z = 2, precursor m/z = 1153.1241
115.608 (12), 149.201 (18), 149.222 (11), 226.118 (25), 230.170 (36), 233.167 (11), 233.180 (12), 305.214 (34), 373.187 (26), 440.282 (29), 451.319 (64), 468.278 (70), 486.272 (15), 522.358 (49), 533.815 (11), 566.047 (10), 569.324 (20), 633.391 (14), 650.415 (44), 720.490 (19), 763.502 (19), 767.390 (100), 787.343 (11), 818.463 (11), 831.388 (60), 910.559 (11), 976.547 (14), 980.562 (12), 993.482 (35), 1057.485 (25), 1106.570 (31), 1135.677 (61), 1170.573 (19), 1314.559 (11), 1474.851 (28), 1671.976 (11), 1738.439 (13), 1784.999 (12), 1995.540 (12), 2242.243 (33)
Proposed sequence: (tmtpro)-YTM(ox)DPELPQFIQAK(tmtpro) - near certain
Mods: a TMTpro tag on the N-terminus, oxidation on M3 and a TMTpro tag on K14 | Molecular formula: C93[13C]14H167N19[15N]4O30S | Theoretical neutral mass: 2304.2321 Da | Error: +0.7 ppm | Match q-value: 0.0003 | Order taken from the database: M3-D4, P5-E6, P8-Q9
Explained peaks:
y1+	451.319
y2+	522.358
y3+	650.415
y4+	763.502
y5+	910.559
y7+	1135.677
y10+	1474.851
b1+	468.278
b2+	569.324
b4+	831.388
b6+	1057.485
b7+	1170.573
y3-NH3+	633.391
b4-CH4SO+	767.390
b6-CH4SO+	993.482
b7-CH4SO+	1106.570
a1+	440.282
int. PQ	226.118
int. PQF	373.187
int. LPQF	486.272
tag ion	305.214

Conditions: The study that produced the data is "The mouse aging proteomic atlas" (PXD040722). The sample was taken from Mus musculus. Sample details: strain: C57BL/6J; genotype: wild type; mixed in run: ages 6, 15, 24 and 30 months. Enzyme used for proteolysis: trypsin. Instrument | Orbitrap Fusion Lumos.